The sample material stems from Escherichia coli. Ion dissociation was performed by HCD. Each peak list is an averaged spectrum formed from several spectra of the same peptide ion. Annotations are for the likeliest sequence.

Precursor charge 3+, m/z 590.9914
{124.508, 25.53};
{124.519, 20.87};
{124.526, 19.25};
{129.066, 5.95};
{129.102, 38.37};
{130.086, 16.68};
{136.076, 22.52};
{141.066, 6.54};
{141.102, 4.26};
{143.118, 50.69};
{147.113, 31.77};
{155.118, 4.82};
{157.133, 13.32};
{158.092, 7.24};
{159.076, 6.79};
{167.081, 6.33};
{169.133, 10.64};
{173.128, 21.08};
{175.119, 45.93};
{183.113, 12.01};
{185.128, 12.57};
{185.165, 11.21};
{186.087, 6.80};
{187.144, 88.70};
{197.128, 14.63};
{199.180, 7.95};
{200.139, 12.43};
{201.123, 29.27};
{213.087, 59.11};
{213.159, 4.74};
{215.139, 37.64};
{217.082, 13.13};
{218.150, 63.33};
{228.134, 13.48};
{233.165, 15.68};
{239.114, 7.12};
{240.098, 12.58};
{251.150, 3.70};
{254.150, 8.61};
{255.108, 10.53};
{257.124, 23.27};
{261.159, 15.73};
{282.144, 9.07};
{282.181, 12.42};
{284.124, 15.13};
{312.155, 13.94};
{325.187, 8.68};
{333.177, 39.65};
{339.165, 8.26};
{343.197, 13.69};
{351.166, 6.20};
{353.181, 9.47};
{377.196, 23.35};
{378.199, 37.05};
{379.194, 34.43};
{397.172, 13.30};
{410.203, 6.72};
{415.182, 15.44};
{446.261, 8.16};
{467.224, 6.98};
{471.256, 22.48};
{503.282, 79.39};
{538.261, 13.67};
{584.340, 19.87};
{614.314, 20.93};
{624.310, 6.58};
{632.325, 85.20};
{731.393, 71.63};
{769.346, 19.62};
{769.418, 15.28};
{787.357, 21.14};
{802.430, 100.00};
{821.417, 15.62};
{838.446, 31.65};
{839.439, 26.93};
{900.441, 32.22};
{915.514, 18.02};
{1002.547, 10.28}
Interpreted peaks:
147.11	y1
218.15	y2
333.18	y3
446.26	y4
503.28	y5
632.33	y6
731.39	y7
802.43	y8
915.51	y9
1002.55	y10
215.14	b2
343.20	b3
471.26	b4
584.34	b5
769.42	b7
129.10	y1-H2O
130.09	y1-NH3
200.14	y2-H2O
201.12	y2-NH3
614.31	y6-H2O
197.13	b2-H2O
325.19	b3-H2O
838.45	b8-H2O
187.14	a2
141.07	internal AS-H2O
157.13	internal IA-CO
158.09	internal NA-CO
159.08	internal AS
185.13	internal IA
186.09	internal NA
228.13	internal LN
257.12	internal QQ
415.18	internal EGLD
839.44	b8-H2O M+1
Rank 1: TLQQLNASIAVEGLDAK (confident, 99%)
Modifications: none
Molecular formula: C76H131N21O27
Share of listed intensity explained: 58%
Bonds covered: 14 of 16
From protein: Glycine betaine-binding protein YehZ (yehZ, P33362)
Order not shown by the fragments: T1-L2, N6-A7